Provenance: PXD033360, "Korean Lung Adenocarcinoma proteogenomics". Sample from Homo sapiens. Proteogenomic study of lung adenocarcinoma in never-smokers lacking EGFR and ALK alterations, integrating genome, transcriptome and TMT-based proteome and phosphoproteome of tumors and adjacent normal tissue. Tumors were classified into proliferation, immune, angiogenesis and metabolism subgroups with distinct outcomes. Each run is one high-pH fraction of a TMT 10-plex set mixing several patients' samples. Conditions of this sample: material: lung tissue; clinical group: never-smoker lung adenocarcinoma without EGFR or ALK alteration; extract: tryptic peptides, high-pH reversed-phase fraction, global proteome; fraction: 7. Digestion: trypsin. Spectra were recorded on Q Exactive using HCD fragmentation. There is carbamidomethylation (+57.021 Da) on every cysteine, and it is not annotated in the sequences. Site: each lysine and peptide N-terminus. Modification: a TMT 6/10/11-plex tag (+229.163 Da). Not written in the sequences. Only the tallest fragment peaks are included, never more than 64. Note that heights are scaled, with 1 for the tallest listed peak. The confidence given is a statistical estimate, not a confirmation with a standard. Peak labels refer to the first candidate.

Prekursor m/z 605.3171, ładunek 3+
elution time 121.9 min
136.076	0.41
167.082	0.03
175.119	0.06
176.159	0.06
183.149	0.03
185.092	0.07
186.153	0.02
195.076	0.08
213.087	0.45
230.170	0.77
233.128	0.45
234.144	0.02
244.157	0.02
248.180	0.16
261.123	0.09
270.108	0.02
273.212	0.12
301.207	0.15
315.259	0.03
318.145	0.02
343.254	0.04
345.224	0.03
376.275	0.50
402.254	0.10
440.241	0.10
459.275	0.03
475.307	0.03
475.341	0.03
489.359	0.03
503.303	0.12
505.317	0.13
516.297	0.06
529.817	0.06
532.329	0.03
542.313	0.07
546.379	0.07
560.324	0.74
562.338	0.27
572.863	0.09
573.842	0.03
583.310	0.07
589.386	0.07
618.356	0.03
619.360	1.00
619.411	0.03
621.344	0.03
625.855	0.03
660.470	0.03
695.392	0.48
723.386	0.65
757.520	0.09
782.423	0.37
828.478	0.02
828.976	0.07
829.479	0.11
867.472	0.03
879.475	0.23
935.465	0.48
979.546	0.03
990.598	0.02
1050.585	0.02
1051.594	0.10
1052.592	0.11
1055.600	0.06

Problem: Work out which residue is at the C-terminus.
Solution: K (lysine).

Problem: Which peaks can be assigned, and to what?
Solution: 376.275 (y1+) | 505.317 (y2+) | 562.338 (y3+) | 619.360 (y4+) | 782.423 (y5+) | 879.475 (y6+) | 440.241 (y6++) | 301.207 (b1+) | 402.254 (b2+) | 503.303 (b3+) | 560.324 (b4+) | 723.386 (b5+) | 935.465 (b7+) | 244.157 (y2-H2O++) | 542.313 (b4-H2O+) | 273.212 (a1+) | 475.307 (a3+) | 532.329 (a4+) | 695.392 (a5+) | 185.092 (int(PD-CO)) | 213.087 (int(PD)) | 233.128 (int(YP-CO)) | 261.123 (int(YP)) | 318.145 (int(GYP)) | 136.076 (imm Y) | 230.170 (cleaved tag)

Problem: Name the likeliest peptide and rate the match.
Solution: ATTGYPDPYGGEK
Assignment confidence: confident, 99%

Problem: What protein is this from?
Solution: Epiplakin (EPPK1, P58107), residues 118 to 130.

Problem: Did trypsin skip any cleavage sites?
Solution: Count: 0.

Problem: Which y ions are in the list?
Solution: y1, y2, y3, y4, y5 and y6.

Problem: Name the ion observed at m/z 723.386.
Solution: That peak, m/z 723.386, is b5+: the first 5 residues (ATTGY), charge 1+.